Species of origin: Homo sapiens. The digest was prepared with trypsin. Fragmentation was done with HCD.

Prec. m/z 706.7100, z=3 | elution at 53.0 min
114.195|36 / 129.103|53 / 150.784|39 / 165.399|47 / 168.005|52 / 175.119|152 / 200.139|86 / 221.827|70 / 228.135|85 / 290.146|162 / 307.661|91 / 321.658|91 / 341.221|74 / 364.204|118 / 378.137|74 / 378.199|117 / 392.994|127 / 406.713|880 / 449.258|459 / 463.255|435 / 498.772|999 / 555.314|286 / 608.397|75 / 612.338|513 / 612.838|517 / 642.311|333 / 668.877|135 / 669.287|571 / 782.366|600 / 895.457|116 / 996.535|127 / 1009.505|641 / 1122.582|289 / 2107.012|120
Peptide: SGRFGHLGLAINLITYDDR (almost certain)
PTMs: none; Chemical formula: C94H148N28O28; Error: +3.0 ppm; Matched intensity: 84%; Cleavages seen: 11 of 18; Taxon: Homo sapiens; Order not fixed by the main ion series: S1-H6, T15-D17
Marked peaks: 175.119 y1, 200.139 int. IN-28, 228.135 int. IN, 290.146 y2, 321.658 b6(2+), 341.221 int. INL, 378.199 b7(2+), 406.713 b8(2+), 463.255 b9(2+), 498.772 b10(2+), 555.314 b11(2+), 612.338 b12(2+), 612.838 b12(2+) isotope, 642.311 b6, 668.877 b13(2+), 669.287 y5, 782.366 y6, 895.457 y7, 996.535 b10, 1009.505 y8, 1122.582 y9